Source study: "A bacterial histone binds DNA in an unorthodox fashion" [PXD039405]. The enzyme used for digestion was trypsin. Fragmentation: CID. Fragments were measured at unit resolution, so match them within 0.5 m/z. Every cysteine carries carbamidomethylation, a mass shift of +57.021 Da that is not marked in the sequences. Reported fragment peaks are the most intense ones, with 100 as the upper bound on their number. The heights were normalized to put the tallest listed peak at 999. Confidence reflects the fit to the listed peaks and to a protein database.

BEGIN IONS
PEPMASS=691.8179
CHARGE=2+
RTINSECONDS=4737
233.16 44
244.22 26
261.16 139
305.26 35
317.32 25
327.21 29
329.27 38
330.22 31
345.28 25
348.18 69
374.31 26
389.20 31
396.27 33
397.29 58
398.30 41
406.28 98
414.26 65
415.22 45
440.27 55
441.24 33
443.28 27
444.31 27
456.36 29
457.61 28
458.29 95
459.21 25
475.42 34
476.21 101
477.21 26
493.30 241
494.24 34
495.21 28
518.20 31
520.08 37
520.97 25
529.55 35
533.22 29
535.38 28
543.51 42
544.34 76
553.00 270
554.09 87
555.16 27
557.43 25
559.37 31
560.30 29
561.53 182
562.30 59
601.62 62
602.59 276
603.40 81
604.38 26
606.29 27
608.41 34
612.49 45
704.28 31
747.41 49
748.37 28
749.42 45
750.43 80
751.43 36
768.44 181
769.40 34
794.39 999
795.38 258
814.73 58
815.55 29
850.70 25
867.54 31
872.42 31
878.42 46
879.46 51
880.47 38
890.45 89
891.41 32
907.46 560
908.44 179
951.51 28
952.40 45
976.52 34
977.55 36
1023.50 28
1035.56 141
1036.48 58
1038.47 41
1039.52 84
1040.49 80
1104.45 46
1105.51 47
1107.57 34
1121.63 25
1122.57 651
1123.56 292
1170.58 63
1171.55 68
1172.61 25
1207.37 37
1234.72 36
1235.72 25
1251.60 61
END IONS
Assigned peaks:
233.16,a2+
261.16,b2+
305.26,y3+
348.18,b3+
406.28,y4+
458.29,b4-H2O+
476.21,b4+
477.21,b4+ M+1
493.30,y5+
494.24,y5+ M+1
553.00,y10-H2O++
704.28,b6+
794.39,y7+
795.38,y7+ M+1
872.42,b7-H2O+
890.45,b7+
891.41,b7+ M+1
907.46,y8+
908.44,y8+ M+1
977.55,b8+
1035.56,y9+
1036.48,y9+ M+1
1105.51,y10-NH3+
1122.57,y10+
1123.56,y10+ M+1
1251.60,y11+
Sequence: MESQIDWSTSAK
Assignment confidence: almost certain, 99%
Modifications: none
Calculated mass: 1381.6184 Da
Precursor error: +2.1 ppm
Explained intensity: 57%
Source protein: Methionyl-tRNA formyltransferase (fmt, Q6MJL7)
Protein positions: 212-223
Protein's organism: Bdellovibrio bacteriovorus
Neutral mass: 1381.621 Da
Order taken from the database: S10-K12